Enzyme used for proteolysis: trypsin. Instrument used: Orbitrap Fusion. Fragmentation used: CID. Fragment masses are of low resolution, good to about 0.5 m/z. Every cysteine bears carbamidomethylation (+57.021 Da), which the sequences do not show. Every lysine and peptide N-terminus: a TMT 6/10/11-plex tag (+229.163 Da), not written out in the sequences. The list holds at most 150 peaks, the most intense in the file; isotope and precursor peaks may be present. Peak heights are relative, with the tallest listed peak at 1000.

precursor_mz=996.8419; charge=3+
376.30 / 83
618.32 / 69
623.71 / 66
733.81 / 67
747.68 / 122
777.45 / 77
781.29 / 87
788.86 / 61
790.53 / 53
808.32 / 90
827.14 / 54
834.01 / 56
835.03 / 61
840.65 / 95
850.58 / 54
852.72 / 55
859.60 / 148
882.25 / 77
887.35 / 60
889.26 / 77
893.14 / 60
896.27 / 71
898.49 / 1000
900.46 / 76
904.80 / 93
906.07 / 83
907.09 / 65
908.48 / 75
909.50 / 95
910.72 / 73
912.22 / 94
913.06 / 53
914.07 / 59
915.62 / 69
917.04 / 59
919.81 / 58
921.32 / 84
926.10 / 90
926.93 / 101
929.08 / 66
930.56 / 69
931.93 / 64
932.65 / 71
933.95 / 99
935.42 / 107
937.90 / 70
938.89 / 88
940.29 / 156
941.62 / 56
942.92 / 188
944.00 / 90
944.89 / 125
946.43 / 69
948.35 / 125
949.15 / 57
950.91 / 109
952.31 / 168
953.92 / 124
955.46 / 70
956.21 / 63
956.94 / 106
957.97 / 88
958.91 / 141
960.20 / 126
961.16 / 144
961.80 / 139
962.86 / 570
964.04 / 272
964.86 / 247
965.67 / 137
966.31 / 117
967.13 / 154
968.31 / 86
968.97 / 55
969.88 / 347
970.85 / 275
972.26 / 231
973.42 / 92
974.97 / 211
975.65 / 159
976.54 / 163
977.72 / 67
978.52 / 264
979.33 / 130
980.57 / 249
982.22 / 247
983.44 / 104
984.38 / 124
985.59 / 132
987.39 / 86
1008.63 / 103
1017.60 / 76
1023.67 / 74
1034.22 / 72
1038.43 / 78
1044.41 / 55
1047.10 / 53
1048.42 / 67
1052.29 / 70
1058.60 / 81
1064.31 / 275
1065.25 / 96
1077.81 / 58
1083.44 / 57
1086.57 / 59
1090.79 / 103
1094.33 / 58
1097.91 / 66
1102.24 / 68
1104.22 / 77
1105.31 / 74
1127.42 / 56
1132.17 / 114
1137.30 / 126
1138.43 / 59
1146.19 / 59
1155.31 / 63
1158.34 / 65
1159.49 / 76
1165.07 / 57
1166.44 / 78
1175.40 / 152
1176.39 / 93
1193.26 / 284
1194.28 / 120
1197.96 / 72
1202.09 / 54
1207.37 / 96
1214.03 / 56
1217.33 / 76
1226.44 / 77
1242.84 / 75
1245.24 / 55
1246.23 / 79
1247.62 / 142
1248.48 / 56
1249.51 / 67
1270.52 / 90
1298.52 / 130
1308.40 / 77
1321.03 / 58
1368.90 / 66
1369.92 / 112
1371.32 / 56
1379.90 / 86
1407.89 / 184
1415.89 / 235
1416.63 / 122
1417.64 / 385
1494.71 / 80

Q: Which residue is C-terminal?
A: K = lysine.

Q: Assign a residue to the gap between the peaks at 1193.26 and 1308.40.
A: Spacing 115.14 -> aspartate (D), residue mass 115.03.

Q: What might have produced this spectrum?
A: YTWQAEEKWDEPWYNQK
ID confidence: 0.99

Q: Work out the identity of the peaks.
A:
| m/z | ion |
|---|---|
| 747.68 | y(9)^2 or b(8)^2 |
| 781.29 | y(4) |
| 808.32 | b(4) |
| 840.65 | b(9)^2 |
| 898.49 | b(10)^2 |
| 926.10 | y(10)^2 |
| 962.86 | b(11)^2 |
| 967.13 | y(5) |
| 968.31 | y(5)+i |
| 1064.31 | y(6) |
| 1065.25 | y(6)+i |
| 1090.79 | y(13)^2 |
| 1137.30 | b(7) |
| 1138.43 | b(7)+i |
| 1193.26 | y(7) |
| 1194.28 | y(7)+i |
| 1242.84 | b(15)^2 |
| 1308.40 | y(8) |

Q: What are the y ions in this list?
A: y4, y5, y6, y7, y8, y10 and y13.

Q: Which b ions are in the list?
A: b4, b7, b9, b10, b11 and b15.

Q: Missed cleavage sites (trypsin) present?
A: 1, located after K8.

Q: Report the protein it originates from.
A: Phospholipid-transporting ATPase IF (ATP11B, Q9Y2G3), residues 309 to 325.